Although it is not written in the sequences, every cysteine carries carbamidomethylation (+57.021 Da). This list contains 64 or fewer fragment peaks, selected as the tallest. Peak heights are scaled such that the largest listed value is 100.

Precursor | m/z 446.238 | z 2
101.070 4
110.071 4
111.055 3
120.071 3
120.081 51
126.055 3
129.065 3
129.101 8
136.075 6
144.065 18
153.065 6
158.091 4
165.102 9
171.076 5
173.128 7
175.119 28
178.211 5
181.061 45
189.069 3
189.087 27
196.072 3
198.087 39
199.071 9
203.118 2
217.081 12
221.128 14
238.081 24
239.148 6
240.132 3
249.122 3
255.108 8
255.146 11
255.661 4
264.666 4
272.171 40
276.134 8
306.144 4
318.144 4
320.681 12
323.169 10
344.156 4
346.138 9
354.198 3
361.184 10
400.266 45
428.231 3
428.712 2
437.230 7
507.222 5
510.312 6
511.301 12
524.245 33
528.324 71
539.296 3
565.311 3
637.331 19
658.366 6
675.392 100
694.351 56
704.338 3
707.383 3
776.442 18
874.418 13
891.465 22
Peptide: DTFQKPR [firm]
Modified residues: none; Chemical formula: C39H62N12O12; Explained intensity: 56%; Bond coverage: 6 of 6; Neutral mass: 890.461 Da; Order not shown by the fragments: none
Fragment annotation: 175.119 -> y1 +R, 272.171 -> y2 +P, 400.266 -> y3 +K, 528.324 -> y4 +Q, 264.666 -> y4(2+), 675.392 -> y5 +F, 776.442 -> y6 +T, 217.081 -> b2 +DT, 158.091 -> y1-17, 255.146 -> y2-17, 510.312 -> y4-18, 511.301 -> y4-17, 658.366 -> y5-17, 199.071 -> b2-18, 346.138 -> b3-18, 189.087 -> a2, 437.230 -> precursor-18(2+), 891.465 -> precursor, 221.128 -> internal-TF-28, 249.122 -> internal-TF, 276.134 -> internal-FQ, 101.070 -> imm Q, 120.081 -> imm F

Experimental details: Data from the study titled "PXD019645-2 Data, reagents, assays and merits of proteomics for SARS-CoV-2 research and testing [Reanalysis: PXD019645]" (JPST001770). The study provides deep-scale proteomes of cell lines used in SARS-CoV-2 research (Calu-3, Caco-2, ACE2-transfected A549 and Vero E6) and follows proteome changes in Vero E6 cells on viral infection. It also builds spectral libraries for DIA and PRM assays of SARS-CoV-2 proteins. The proteins underwent trypsin digestion. MS instrument: Orbitrap Fusion Lumos.